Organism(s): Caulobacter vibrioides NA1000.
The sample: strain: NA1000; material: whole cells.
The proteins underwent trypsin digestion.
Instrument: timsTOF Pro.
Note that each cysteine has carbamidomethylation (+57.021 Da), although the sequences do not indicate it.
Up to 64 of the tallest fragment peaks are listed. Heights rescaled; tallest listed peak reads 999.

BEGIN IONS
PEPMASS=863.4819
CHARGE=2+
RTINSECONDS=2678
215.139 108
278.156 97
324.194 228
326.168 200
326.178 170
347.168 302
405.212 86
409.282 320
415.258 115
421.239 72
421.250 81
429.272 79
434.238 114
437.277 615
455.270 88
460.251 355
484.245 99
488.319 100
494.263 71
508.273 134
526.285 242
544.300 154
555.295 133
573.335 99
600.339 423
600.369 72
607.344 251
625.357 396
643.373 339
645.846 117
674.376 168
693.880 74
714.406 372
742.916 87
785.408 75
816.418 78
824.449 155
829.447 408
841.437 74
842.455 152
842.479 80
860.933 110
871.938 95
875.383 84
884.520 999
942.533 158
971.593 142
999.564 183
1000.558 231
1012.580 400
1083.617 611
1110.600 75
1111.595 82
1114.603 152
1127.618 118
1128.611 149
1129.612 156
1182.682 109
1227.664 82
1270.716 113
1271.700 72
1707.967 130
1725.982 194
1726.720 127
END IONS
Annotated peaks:
884.52  y8
1083.62  y10
1012.58  y9
625.36  b6-H2O
714.41  b7
643.37  b6
526.29  b5-H2O
326.17  b3-H2O
1725.98  prec
674.38  y6
824.45  b8-H2O
544.30  b5
842.46  b8
415.26  internal LTLS
1182.68  y11
215.14  a2
488.32  y4
Candidates, best first:
- Q[+0.9840]LTLSVAQPIADVITR	70%